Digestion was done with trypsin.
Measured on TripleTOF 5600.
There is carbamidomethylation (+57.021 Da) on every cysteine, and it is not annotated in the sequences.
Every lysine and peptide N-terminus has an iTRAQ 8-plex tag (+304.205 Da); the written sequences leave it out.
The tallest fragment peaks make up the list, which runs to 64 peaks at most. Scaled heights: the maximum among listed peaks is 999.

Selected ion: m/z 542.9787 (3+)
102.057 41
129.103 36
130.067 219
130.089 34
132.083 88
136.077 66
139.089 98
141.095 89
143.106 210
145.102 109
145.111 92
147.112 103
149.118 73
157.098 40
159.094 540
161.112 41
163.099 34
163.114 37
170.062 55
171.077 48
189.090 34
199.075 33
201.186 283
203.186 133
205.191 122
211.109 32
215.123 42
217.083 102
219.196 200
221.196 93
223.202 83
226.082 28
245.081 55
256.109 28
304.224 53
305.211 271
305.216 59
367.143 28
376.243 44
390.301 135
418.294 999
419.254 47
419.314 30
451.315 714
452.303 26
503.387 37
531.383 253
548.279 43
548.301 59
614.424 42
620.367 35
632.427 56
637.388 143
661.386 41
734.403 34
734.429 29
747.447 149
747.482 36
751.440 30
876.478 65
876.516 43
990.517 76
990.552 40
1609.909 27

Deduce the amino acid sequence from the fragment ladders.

Precursor m/z 542.9787 at 3+ works out to 1625.914 Da neutral mass.

y series, C-terminal end first, starting from the mass of water plus a proton (19.018):
y1 451.315: +432.297 = K(+304.21)
y2 637.388: +186.073 = W
y3 751.440: +114.052 = N
Last y -> MH+ (whole peptide): 875.48 = a gap of unknown composition

b ladder (N-terminus first), start = proton (1.007):
b1 418.294: +417.287 = L/I with the terminal +304.21
b2 531.383: +113.089 = L/I
b3 632.427: +101.044 = T
b4 747.447: +115.020 = D
b6 990.552: +243.105 = a gap, perhaps D + Q, or E + N, or G + W
Whole peptide (MH+, less water) minus the last b ion: 618.36 = a gap of unknown composition

Between the cleavages of b 747.447 and y 751.440, by the precursor mass: 129.04 = E

Peptide matched to the spectrum: IITDENWK, computed mass 1625.924 Da. The ladders do not distinguish L from I.

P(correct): 99%
Peak identities: 159.094 imm W, 305.211 whole tag, 390.301 a1+, 418.294 b1+, 451.315 y1+, 503.387 a2+, 531.383 b2+, 614.424 b3-H2O+, 620.367 y2-NH3+, 632.427 b3+, 637.388 y2+, 734.403 y3-NH3+, 747.447 b4+, 751.440 y3+, 990.552 b6+